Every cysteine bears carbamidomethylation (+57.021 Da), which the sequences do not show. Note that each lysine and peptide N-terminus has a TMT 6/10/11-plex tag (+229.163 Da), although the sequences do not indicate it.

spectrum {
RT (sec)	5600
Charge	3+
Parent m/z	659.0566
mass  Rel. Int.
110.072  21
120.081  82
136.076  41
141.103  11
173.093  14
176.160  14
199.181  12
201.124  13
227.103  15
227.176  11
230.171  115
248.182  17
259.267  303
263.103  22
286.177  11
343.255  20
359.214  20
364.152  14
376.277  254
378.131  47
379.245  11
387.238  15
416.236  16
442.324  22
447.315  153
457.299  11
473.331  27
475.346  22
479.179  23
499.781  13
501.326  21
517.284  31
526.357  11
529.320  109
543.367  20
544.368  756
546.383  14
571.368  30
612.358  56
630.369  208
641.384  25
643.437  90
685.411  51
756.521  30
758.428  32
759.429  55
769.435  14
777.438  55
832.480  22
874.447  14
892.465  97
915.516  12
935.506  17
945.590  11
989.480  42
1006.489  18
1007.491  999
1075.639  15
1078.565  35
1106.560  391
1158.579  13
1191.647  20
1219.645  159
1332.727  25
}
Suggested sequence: EGLTFDDVLLVPAK (99%)
Modified residues: only the fixed ones | Precursor error: +1.8 ppm | Cleavages seen: 13 of 13 | Source protein: Inosine-5'-monophosphate dehydrogenase (guaB, P21879) | Residues: 9-22 | Organism: Bacillus subtilis | Residues whose order the peaks leave open: none
Annotated peaks: y1 = 376.277, y2 = 447.315, y3 = 544.368, y4 = 643.437, y5 = 756.521, b1 = 359.214, b2 = 416.236, b3 = 529.320, b4 = 630.369, b5 = 777.438, b6 = 892.465, b7 = 1007.491, b8 = 1106.560, b9 = 1219.645, b10 = 1332.727, y3-H2O = 526.357, b4-H2O = 612.358, b5-H2O = 759.429, b6-H2O = 874.447, b7-H2O = 989.480, a3 = 501.326, a8 = 1078.565, a9 = 1191.647, internal LL-CO = 199.181, internal LL = 227.176, internal FD = 263.103, internal TFD = 364.152, internal FDD = 378.131, internal TFDD = 479.179, imm(F) = 120.081, cleaved tag = 230.171

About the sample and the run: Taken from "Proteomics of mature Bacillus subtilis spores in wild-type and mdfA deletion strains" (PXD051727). Species: Bacillus subtilis PY79. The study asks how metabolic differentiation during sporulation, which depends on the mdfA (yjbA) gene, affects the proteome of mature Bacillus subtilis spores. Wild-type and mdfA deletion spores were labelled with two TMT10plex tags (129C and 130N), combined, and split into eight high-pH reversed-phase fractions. Experimental condition: strain: PY79; material: mature spores; extract: high pH reversed-phase peptide fraction; fraction: 4. The enzyme used for digestion was trypsin. Analysis was carried out on Orbitrap Fusion.